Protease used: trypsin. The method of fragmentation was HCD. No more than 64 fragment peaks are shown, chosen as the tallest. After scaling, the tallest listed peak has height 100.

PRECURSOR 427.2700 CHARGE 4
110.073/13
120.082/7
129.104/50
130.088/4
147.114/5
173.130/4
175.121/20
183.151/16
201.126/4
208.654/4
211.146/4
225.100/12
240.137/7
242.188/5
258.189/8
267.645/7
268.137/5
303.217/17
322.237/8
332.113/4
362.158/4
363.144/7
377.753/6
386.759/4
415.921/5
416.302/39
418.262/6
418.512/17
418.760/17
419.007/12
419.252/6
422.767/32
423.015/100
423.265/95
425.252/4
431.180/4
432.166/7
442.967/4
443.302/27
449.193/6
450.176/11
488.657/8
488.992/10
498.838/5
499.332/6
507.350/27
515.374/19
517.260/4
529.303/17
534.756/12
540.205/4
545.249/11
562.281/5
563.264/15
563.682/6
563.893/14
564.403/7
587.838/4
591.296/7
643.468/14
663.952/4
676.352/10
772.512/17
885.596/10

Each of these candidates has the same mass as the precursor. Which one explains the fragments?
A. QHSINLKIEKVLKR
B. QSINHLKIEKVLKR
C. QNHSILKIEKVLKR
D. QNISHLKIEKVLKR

C
b and y ions with a match: 14 for A, 14 for B, 17 for C and 15 for D.

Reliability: 99%
Peak identities:
- 175.121: y1+
- 303.217: y2+
- 416.302: y3+
- 208.654: y3++
- 515.374: y4+
- 258.189: y4++
- 643.468: y5+
- 322.237: y5++
- 772.512: y6+
- 386.759: y6++
- 885.596: y7+
- 443.302: y7++
- 507.350: y8++
- 563.893: y9++
- 663.952: y11++
- 442.967: y11+++
- 488.657: y12+++
- 377.753: y6-H2O++
- 498.838: y8-NH3++
- 225.100: b2-H2O+
- 362.158: b3-H2O+
- 363.144: b3-NH3+
- 449.193: b4-H2O+
- 450.176: b4-NH3+
- 562.281: b5-H2O+
- 563.264: b5-NH3+
- 676.352: b6-NH3+
- 587.838: b10-NH3++
- 422.767: parent-H2O++++
- 423.015: parent-NH3++++
- 173.130: int(SI-CO)
- 201.126: int(SI)
- 242.188: int(LK)
- 499.332: int(KIEK)
- 110.073: imm(H)
- 423.265: parent-NH3++++ isotope
- 488.992: y12+++ isotope